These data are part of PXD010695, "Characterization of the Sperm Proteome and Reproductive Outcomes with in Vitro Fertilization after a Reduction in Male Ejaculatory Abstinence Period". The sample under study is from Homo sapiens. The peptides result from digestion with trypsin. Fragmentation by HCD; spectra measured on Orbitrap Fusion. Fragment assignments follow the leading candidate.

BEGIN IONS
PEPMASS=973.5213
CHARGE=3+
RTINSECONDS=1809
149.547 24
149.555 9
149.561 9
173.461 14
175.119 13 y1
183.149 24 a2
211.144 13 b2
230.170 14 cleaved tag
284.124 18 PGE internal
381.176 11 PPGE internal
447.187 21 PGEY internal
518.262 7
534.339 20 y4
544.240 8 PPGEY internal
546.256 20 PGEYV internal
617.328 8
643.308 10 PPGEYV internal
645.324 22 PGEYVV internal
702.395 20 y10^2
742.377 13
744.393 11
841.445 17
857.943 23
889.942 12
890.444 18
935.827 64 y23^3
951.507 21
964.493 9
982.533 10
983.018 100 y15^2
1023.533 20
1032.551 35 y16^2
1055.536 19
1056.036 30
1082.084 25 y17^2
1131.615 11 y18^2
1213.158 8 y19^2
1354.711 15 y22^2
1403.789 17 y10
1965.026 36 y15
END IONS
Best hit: LPPGEYVVVPSTFEPNK[TMT6plex]EGDFVLR
Confidence: 0.90
Lower-ranked matches: -
Mods: a TMT 6/10/11-plex tag on K17
Theoretical neutral mass: 2917.5429 Da
Explained intensity: 66%
Measured neutral mass: 2917.542 Da